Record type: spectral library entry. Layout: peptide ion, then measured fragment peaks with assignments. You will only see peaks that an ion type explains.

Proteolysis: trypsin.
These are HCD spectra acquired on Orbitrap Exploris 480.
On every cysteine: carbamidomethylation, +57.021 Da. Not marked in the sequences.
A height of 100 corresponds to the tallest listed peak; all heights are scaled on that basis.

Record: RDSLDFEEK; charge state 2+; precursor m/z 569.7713
picco 120.081 int. 33 imm F, picco 129.102 int. 57 y1-H2O, picco 130.086 int. 41 y1-NH3, picco 147.113 int. 55 y1
picco 258.145 int. 47 y2-H2O, picco 272.135 int. 7 b2, picco 276.155 int. 34 y2, picco 277.117 int. 6 FE internal
picco 387.187 int. 10 y3-H2O, picco 405.198 int. 4 y3, picco 444.258 int. 3 a4, picco 472.251 int. 7 b4
picco 552.265 int. 20 y4, picco 560.764 int. 9 precursor-H2O++, picco 561.261 int. 11 precursor-NH3++, picco 587.277 int. 100 b5
picco 706.356 int. 3 a6, picco 717.320 int. 4 b6-NH3, picco 734.346 int. 41 b6, picco 835.394 int. 37 a7
picco 846.362 int. 6 b7-NH3, picco 863.388 int. 80 b7, picco 867.414 int. 4 y7, picco 964.434 int. 30 y8-H2O
picco 975.405 int. 4 b8-NH3, picco 992.432 int. 38 b8
Assignment confidence: firm, 99%

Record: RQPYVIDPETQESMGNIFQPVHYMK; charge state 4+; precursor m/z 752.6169
picco 120.081 int. 28 imm F, picco 129.102 int. 8 y1-H2O, picco 147.113 int. 11 y1, picco 199.107 int. 12 PE-CO internal
picco 213.086 int. 7 DP internal, picco 227.102 int. 19 PE internal, picco 229.118 int. 13 ID internal, picco 230.113 int. 11 TQ internal
picco 278.152 int. 9 y2, picco 285.166 int. 17 b2, picco 342.130 int. 6 DPE internal, picco 441.217 int. 11 y3
picco 545.283 int. 27 b4, picco 578.275 int. 17 y4, picco 616.356 int. 18 a5, picco 644.351 int. 67 b5
picco 729.443 int. 12 a6, picco 757.437 int. 29 b6, picco 774.396 int. 63 y6, picco 872.462 int. 100 b7
picco 885.431 int. 19 y7-NH3, picco 902.456 int. 7 y7, picco 1049.523 int. 31 y8, picco 1098.558 int. 14 b9
picco 1162.609 int. 7 y9, picco 1333.669 int. 13 y11, picco 1551.743 int. 7 y13
Assignment confidence: firm, 99%

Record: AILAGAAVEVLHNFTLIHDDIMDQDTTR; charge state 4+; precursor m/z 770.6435
picco 157.134 int. 100 a2, picco 175.119 int. 7 y1, picco 185.129 int. 60 b2, picco 200.103 int. 16 AGA internal
picco 242.150 int. 10 LAG internal, picco 271.140 int. 12 AGAA internal, picco 298.213 int. 18 b3, picco 299.170 int. 5 GAAV internal
picco 313.186 int. 5 LAGA internal, picco 377.215 int. 10 y3, picco 620.300 int. 15 y5, picco 673.785 int. 20 y11++
picco 735.325 int. 7 y6, picco 866.367 int. 13 y7, picco 904.443 int. 8 y24+++, picco 904.775 int. 17 y24+++ 13C
picco 928.119 int. 8 y25+++, picco 967.950 int. 9 y16++, picco 979.451 int. 10 y8, picco 1036.481 int. 15 y17++
picco 1093.031 int. 12 y18++, picco 1094.485 int. 18 y9, picco 1207.080 int. 11 y20++, picco 1209.502 int. 23 y10
picco 1346.565 int. 22 y11, picco 1459.649 int. 7 y12
Assignment confidence: firm, 99%

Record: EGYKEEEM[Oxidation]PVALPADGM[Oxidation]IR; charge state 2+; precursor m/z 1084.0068
picco 136.076 int. 32 imm Y, picco 175.119 int. 21 y1, picco 428.261 int. 37 y4-CH4SO, picco 492.261 int. 58 y4
picco 589.260 int. 34 b5-H2O, picco 607.276 int. 32 b5, picco 711.379 int. 67 y7-CH4SO, picco 736.313 int. 26 b6
picco 775.377 int. 100 y7, picco 865.356 int. 26 b7, picco 888.464 int. 32 y8, picco 948.393 int. 23 b8-CH4SO
picco 949.399 int. 26 b8-CH4SO 13C, picco 959.495 int. 35 y9, picco 960.497 int. 35 y9 13C, picco 1091.621 int. 79 y11-CH4SO
picco 1092.623 int. 81 y11-CH4SO 13C, picco 1155.621 int. 72 y11, picco 1156.622 int. 97 y11 13C, picco 1238.655 int. 22 y12-CH4SO
Assignment confidence: firm, 99%

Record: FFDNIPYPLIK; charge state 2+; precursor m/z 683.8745
picco 120.081 int. 100 imm F, picco 129.102 int. 3 y1-H2O, picco 130.087 int. 4 y1-NH3, picco 136.076 int. 4 imm Y
picco 147.113 int. 8 y1, picco 183.149 int. 5 IP-CO internal, picco 211.144 int. 13 IP internal, picco 230.077 int. 11 DN internal
picco 233.129 int. 5 PY-CO internal, picco 260.197 int. 10 y2, picco 261.124 int. 11 PY internal, picco 263.103 int. 5 FD internal
picco 267.149 int. 41 a2, picco 295.144 int. 12 b2, picco 324.228 int. 11 PLI internal, picco 343.160 int. 7 DNI internal
picco 358.176 int. 7 PYP internal, picco 377.145 int. 10 FDN internal, picco 410.171 int. 11 b3, picco 470.333 int. 61 y4
picco 471.258 int. 14 IPYP internal, picco 524.213 int. 9 b4, picco 584.343 int. 9 PYPLI internal, picco 633.400 int. 5 y5
picco 730.450 int. 63 y6, picco 843.535 int. 5 y7, picco 1072.605 int. 16 y9
Assignment confidence: firm, 99%

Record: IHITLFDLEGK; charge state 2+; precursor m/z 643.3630
picco 120.080 int. 8 imm F, picco 129.102 int. 13 y1-H2O, picco 130.086 int. 5 y1-NH3, picco 147.113 int. 9 y1
picco 186.124 int. 5 y2-H2O, picco 187.144 int. 3 IT-CO internal, picco 204.134 int. 24 y2, picco 215.139 int. 8 IT internal
picco 223.155 int. 39 a2, picco 251.150 int. 100 b2, picco 315.166 int. 9 y3-H2O, picco 333.177 int. 10 y3
picco 364.234 int. 22 b3, picco 376.188 int. 7 LFD internal, picco 446.260 int. 14 y4, picco 465.281 int. 5 b4
picco 477.233 int. 8 TLFD internal, picco 561.285 int. 9 y5, picco 586.819 int. 16 y10++, picco 708.358 int. 10 y6
picco 821.439 int. 7 y7, picco 840.464 int. 7 b7, picco 922.487 int. 31 y8, picco 1035.571 int. 31 y9
Assignment confidence: firm, 99%